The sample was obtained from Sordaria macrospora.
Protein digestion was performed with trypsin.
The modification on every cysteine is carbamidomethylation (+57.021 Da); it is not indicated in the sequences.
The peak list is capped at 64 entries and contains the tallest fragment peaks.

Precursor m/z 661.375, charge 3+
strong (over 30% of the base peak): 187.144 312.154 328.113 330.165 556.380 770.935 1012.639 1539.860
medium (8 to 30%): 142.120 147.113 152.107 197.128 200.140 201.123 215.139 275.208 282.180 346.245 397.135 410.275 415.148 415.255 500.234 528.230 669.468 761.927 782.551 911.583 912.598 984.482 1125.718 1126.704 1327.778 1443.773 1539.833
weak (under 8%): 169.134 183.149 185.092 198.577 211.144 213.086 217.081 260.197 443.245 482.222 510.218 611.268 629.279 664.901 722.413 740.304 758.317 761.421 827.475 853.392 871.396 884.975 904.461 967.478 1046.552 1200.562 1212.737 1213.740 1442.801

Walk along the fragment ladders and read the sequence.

At charge 3+, a precursor m/z of 661.375 gives a neutral mass of 1981.103 Da.

The y series is read from the C-terminus and starts from water plus a proton (19.018):
y1 147.113: +128.095 = K
y2 275.208: +128.095 = K
y3 346.245: +71.037 = A
y5 556.380: +210.135 = a gap that fits L/I + P (order open)
y6 669.468: +113.088 = L/I
y7 782.551: +113.083 = L/I
y8 911.583: +129.032 = E
y9 1012.639: +101.056 = T
y10 1125.718: +113.079 = L/I
y11 1212.737: +87.019 = S
y12 1327.778: +115.041 = D
y13 1442.801: +115.023 = D
y14 1539.860: +97.059 = P
End of the y ladder to MH+: 442.25 = a gap (residues unknown)

b ladder, read from the N-terminal end, beginning with a proton (1.007):
b2 215.139: +214.132 = a gap that fits L/I + T (order open)
b3 330.165: +115.026 = D
b4 443.245: +113.080 = L/I
b ion 1200.562: +757.317 = a gap (residues unknown)

Combined: {214.132}DLPDDSLTELL{210.135}AKK. These steps give only the mass of each gap. L = Leu or Ile.

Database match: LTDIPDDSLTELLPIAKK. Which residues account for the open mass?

LT weighs 214.132, for the gap of 214.132.
PI weighs 210.137, for the gap of 210.135.
Peptide mass: 1981.098 Da (calculated).

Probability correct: 99%
Fragment assignments:
- 1539.860: y14+
- 556.380: y5+
- 1012.639: y9+
- 330.165: b3+
- 312.154: b3-H2O+
- 187.144: a2+
- 328.113: internal PDD
- 201.123: internal SL
- 782.551: y7+
- 669.468: y6+
- 215.139: b2+
- 911.583: y8+
- 415.255: a4+
- 415.148: internal PDDS
- 410.275: internal PIAK
- 197.128: b2-H2O+
- 200.140: internal AK
- 761.927: y14-NH3++
- 275.208: y2+
- 1125.718: y10+
- 1327.778: y12+
- 346.245: y3+
- 528.230: internal PDDSL
- 282.180: internal PIA
- 147.113: y1+
- 1213.740: y11+ 13C
- 217.081: internal TD
- 1212.737: y11+
- 213.086: internal PD
- 183.149: internal IP-CO
- 629.279: internal PDDSLT
- 1442.801: y13+
- 443.245: b4+
- 185.092: internal PD-CO
- 211.144: internal IP
- 761.421: y14-H2O++
- 1200.562: b11+